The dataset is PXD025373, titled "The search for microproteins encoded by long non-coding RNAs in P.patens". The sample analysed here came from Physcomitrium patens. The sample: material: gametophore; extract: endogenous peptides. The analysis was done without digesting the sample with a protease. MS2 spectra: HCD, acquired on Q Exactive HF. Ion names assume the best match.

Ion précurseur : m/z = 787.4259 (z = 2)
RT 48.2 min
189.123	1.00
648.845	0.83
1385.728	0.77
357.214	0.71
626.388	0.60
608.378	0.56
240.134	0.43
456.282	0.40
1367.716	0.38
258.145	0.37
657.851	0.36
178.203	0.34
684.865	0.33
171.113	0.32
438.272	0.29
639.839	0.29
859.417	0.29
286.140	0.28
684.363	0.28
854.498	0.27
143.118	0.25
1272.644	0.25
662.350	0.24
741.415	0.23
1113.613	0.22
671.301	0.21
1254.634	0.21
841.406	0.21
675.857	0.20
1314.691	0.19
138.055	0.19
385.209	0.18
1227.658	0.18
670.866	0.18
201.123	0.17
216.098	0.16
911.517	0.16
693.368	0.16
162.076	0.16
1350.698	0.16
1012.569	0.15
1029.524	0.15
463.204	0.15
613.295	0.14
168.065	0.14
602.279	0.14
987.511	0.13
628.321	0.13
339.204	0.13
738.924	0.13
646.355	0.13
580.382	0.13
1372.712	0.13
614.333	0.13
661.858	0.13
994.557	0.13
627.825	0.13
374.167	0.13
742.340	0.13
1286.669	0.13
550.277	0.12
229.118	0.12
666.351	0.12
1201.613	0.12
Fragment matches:
171.113,y2-H2O
189.123,y2
201.123,int(ID-CO)
216.098,int(TN)
229.118,int(ID)
240.134,b2-H2O
258.145,b2
286.140,int(GID)
339.204,b3-H2O
357.214,b3
374.167,int(GTTN)
385.209,int(VGID)
438.272,b4-H2O
456.282,b4
608.378,b6-H2O
614.333,b12(2+)
626.388,b6
648.845,b13-H2O(2+)
657.851,b13(2+)
684.363,b14-H2O(2+)
684.865,b14-H2O(2+) iso1
693.368,b14(2+)
741.415,b7
854.498,b8
911.517,b9
994.557,b10-H2O
1012.569,b10
1113.613,b11
1227.658,b12
1314.691,b13
1367.716,b14-H2O
1385.728,b14
Assignment: EKVVGIDLGTTNSAVA
Reliability: firm, 99%
Next best: none
Elemental formula: C67H116N18O25
Precursor mass error: +0.9 ppm
Share of listed intensity explained: 66%
Bonds covered: 12 of 15
Neutral mass: 1572.837 Da
Order taken from the database: E1-K2, G5-I6, V15-A16